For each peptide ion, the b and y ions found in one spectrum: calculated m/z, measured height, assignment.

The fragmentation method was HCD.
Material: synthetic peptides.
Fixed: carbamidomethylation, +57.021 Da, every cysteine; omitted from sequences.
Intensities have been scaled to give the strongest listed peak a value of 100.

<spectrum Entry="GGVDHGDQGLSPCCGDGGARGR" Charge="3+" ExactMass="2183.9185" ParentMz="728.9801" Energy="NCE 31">
<masses>175.119 214.119 287.164 373.189 466.204 523.226 573.322 581.746 625.262 638.253 710.314 766.311 774.344 823.333 831.857 860.368 928.897 936.417 986.411 1023.449 1612.611</masses>
<heights>5 6 100 4 23 7 15 24 19 14 29 12 29 9 18 90 21 8 14 13 10</heights>
<label>"y1" "b3" "y6(2+)" "y8(2+)" "b5" "b6" "y6" "y11(2+)" "y12(2+)" "b7" "y14(2+)" "b8" "y15(2+)" "b9" "y16(2+)" "y17(2+)" "y18(2+)" "b10" "y19(2+)" "b11" "b16"</label>
</spectrum>

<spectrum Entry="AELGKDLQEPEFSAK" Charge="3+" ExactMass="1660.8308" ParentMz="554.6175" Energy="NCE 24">
<masses>147.113 201.087 218.150 305.182 307.661 314.171 339.676 364.203 371.193 404.198 428.232 452.250 468.227 492.753 499.287 524.769 541.280 581.293 605.801 614.314 646.330 674.841 678.346 727.398 731.383 795.904 807.388 855.457 935.447 984.500 1048.531 1163.558</masses>
<heights>2 56 1 3 1 5 27 1 1 1 4 5 1 4 1 1 1 2 1 2 3 38 49 4 100 6 12 6 2 4 1 2</heights>
<label>"y1" "b2" "y2" "y3" "b6(2+)" "b3" "y6(2+)" "b7(2+)" "b4" "y7(2+)" "b8(2+)" "y4" "y8(2+)" "b9(2+)" "b5" "y9(2+)" "b10(2+)" "y5" "b11(2+)" "b6" "y11(2+)" "y12(2+)" "y6" "b7" "y13(2+)" "y14(2+)" "y7" "b8" "y8" "b9" "y9" "y10"</label>
</spectrum>

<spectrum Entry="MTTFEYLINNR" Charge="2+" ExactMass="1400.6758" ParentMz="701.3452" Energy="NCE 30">
<masses>175.119 233.095 289.162 334.143 403.205 481.212 516.289 610.254 629.373 792.436 921.479 1068.547 1169.595 1270.643</masses>
<heights>8 20 5 5 34 2 50 2 52 100 76 50 45 12</heights>
<label>"y1" "b2" "y2" "b3" "y3" "b4" "y4" "b5" "y5" "y6" "y7" "y8" "y9" "y10"</label>
</spectrum>

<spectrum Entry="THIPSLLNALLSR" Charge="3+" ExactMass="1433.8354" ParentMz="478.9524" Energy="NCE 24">
<masses>175.119 239.114 244.663 262.151 280.182 325.187 337.203 352.198 375.235 381.729 393.745 438.751 474.269 488.319 530.811 536.283 542.330 559.356 598.872 649.367 673.399 762.451 786.483 876.494 947.531 1060.615</masses>
<heights>7 11 3 23 3 4 6 39 100 18 3 18 26 75 1 19 2 53 1 98 100 32 9 15 14 3</heights>
<label>"y1" "b2" "y4(2+)" "y2" "y5(2+)" "b6(2+)" "y6(2+)" "b3" "y3" "b7(2+)" "y7(2+)" "b8(2+)" "b9(2+)" "y4" "b10(2+)" "b5" "y10(2+)" "y5" "y11(2+)" "b6" "y6" "b7" "y7" "b8" "b9" "b10"</label>
</spectrum>

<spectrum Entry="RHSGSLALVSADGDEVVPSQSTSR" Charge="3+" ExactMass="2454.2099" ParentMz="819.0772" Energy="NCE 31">
<masses>175.119 262.151 294.167 319.672 355.191 363.199 381.691 411.733 431.225 450.231 461.267 504.783 525.253 578.289 597.815 602.794 626.326 638.337 665.321 683.839 709.374 748.360 762.374 797.895 822.458 847.429 861.442 921.526 960.511 1008.559 1079.596 1089.553 1194.623 1204.580 1261.602 1366.671 1376.629 1447.666 1495.714 1534.698 1594.782 1693.850</masses>
<heights>6 2 1 3 14 1 19 15 5 4 8 5 1 3 6 2 2 5 7 17 18 33 100 10 22 3 32 25 12 5 5 6 4 7 5 2 6 2 3 4 1 2</heights>
<label>"y1" "y2" "b2" "b6(2+)" "b7(2+)" "y3" "y7(2+)" "b8(2+)" "y8(2+)" "y4" "b9(2+)" "b10(2+)" "b5" "y5" "b12(2+)" "y11(2+)" "b13(2+)" "b6" "y6" "b14(2+)" "b7" "b15(2+)" "y7" "b16(2+)" "b8" "b17(2+)" "y8" "b9" "y9" "b10" "b11" "y10" "b12" "y11" "y12" "b14" "y13" "y14" "b15" "y15" "b16" "b17"</label>
</spectrum>

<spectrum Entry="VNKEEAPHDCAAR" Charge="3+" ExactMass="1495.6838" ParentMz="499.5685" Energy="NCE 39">
<masses>175.119 214.119 246.156 317.193 365.158 413.685 449.203 471.256 477.224 513.725 578.246 590.756 592.251 642.294 729.310 826.362 897.400 1026.442 1155.485</masses>
<heights>27 9 7 7 64 86 15 2 78 8 8 2 87 12 39 100 30 26 16</heights>
<label>"y1" "b2" "y2" "y3" "y6(2+)" "y7(2+)" "y8(2+)" "b4" "y4" "y9(2+)" "y10(2+)" "b10(2+)" "y5" "y11(2+)" "y6" "y7" "y8" "y9" "y10"</label>
</spectrum>

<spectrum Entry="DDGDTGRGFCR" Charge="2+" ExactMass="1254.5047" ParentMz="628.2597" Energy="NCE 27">
<masses>175.119 231.061 335.150 376.685 403.110 427.208 504.157 513.233 539.240 570.746 717.280 921.370 1081.400</masses>
<heights>4 2 1 1 2 76 1 100 6 68 3 2 3</heights>
<label>"y1" "b2" "y2" "y6(2+)" "b4" "y7(2+)" "b5" "y9(2+)" "y4" "y10(2+)" "b7" "b9" "b10"</label>
</spectrum>

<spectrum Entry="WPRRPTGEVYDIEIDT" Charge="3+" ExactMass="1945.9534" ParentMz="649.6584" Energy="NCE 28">
<masses>120.066 235.092 348.177 440.240 477.219 490.757 540.291 596.342 621.823 679.336 735.878 794.442 800.399 856.941 914.455</masses>
<heights>8 12 1 1 1 1 1 1 3 41 20 1 100 24 15</heights>
<label>"y1" "y2" "y3" "b3" "y4" "b8(2+)" "b9(2+)" "b4" "b10(2+)" "b11(2+)" "b12(2+)" "b6" "b13(2+)" "b14(2+)" "b15(2+)"</label>
</spectrum>

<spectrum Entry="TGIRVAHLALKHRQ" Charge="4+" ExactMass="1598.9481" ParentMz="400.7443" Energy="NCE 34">
<masses>147.076 159.076 214.634 220.622 245.814 264.169 284.669 289.184 299.687 303.178 334.870 341.211 358.549 368.217 376.730 424.759 428.262 433.267 433.272 440.236 443.606 460.277 481.300 485.300 500.307 501.801 516.819 527.330 537.320 568.331 586.854 598.367 681.415 735.426 752.453 848.510 865.537 919.547 1073.633</masses>
<heights>8 7 4 26 1 1 14 12 1 31 7 16 1 43 26 17 16 26 26 100 2 9 8 7 31 8 1 8 3 52 2 32 36 27 43 2 10 1 1</heights>
<label>"y1" "b2" "b4(2+)" "y3(2+)" "b7(3+)" "b5(2+)" "y4(2+)" "y7(3+)" "b6(2+)" "y2" "y8(3+)" "y5(2+)" "y9(3+)" "b7(2+)" "y6(2+)" "b8(2+)" "b4" "b12(3+)" "y7(2+)" "y3" "y11(3+)" "b9(2+)" "y12(3+)" "b13(3+)" "y13(3+)" "y8(2+)" "b10(2+)" "b5" "y9(2+)" "y4" "y10(2+)" "b6" "y5" "b7" "y6" "b8" "y7" "b9" "y9"</label>
</spectrum>

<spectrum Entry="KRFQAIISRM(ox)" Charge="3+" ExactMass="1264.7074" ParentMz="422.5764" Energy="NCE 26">
<masses>166.053 261.639 316.187 318.181 322.154 372.729 409.186 429.271 522.270 550.838 560.330 569.313 631.367 635.354 706.392 744.452</masses>
<heights>8 8 14 3 3 27 44 5 100 2 8 8 18 18 9 11</heights>
<label>"y1" "y4(2+)" "b5(2+)" "y5(2+)" "y2" "b6(2+)" "y3" "b7(2+)" "y4" "b9(2+)" "b4" "y9(2+)" "b5" "y5" "y6" "b6"</label>
</spectrum>